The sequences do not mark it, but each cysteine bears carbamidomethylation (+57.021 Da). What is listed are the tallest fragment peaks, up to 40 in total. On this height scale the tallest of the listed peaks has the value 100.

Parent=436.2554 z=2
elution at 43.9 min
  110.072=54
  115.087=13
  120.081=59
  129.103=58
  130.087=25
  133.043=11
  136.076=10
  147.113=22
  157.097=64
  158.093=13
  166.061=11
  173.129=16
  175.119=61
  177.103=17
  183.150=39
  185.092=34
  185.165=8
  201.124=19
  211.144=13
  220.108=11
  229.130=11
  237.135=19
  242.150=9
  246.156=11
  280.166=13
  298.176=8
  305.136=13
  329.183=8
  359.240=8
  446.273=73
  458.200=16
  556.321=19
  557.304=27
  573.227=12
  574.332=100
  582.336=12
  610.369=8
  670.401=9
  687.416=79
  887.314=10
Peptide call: SPLQSLAR
Posterior probability: 99%
Modifications: none | Chemical formula: C37H66N12O12 | Cleavages seen: 6 of 7 | Organism: Mus musculus | Measured neutral mass: 870.496 Da
Fragment assignments: 157.097 a2 | 158.093 y1-NH3 | 173.129 int. SL-CO | 175.119 y1 | 183.150 int. PL-CO | 185.092 b2 | 201.124 int. SL | 211.144 int. PL | 229.130 y2-NH3 | 242.150 int. LQ | 246.156 y2 | 280.166 b3-H2O | 298.176 b3 | 329.183 int. LQS | 359.240 y3 | 446.273 y4 | 556.321 y5-H2O | 557.304 y5-NH3 | 574.332 y5 | 687.416 y6

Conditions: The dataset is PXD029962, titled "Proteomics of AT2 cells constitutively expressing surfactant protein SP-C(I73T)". The material is from Mus musculus. Conditions of this sample: strain: C57BL/6J; material: isolated lung alveolar type 2 cells; genotype: wild type (WT/CreERT). Digestion: trypsin. The instrument in this experiment was Q Exactive HF; ions were fragmented by HCD.